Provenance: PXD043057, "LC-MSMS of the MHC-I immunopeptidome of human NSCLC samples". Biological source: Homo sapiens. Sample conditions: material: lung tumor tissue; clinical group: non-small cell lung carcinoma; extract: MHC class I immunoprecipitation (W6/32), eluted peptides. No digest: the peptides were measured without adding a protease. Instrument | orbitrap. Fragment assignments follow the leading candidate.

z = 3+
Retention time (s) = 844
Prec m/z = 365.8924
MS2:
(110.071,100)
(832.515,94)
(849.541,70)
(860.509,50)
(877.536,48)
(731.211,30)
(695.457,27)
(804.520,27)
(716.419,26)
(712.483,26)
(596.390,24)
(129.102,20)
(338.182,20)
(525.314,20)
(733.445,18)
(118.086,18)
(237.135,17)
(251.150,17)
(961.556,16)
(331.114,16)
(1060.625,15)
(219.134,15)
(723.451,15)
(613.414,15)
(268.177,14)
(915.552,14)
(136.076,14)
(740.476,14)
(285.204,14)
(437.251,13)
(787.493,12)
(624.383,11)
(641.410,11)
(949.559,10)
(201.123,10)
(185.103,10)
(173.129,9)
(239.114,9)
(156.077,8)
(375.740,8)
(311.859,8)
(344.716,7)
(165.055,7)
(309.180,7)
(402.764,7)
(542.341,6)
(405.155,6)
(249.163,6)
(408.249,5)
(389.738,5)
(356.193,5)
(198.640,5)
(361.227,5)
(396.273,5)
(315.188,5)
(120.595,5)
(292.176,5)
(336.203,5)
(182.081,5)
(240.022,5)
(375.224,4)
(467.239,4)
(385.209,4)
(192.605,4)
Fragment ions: H immonium = 110.071, a7 = 849.541, b7-NH3 = 860.509, b7 = 877.536, a6 = 712.483, y3-H2O = 338.182, b4-NH3 = 525.314, y1 = 118.086, b8-NH3 = 961.556, y2 = 219.134, b6-NH3 = 723.451, a5 = 613.414, b2-NH3 = 268.177, b6 = 740.476, b2 = 285.204, y4-H2O = 437.251, b5-NH3 = 624.383, b5 = 641.410, y8-H2O = 949.559, y2-H2O = 201.123, b4 = 542.341, y3 = 356.193, b3-NH3++ = 198.640, b3-NH3 = 396.273, internal-VVH = 336.203
Candidate: KRKEVVHTV [0.99]
Precursor mass error: -0.6 ppm
Bonds covered: 6 of 8
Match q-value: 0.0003
Source protein: RuvB-like 2 (RUVBL2, Q9Y230)
Residues: 234-242
Protein's organism: Homo sapiens
Precursor neutral mass: 1094.655 Da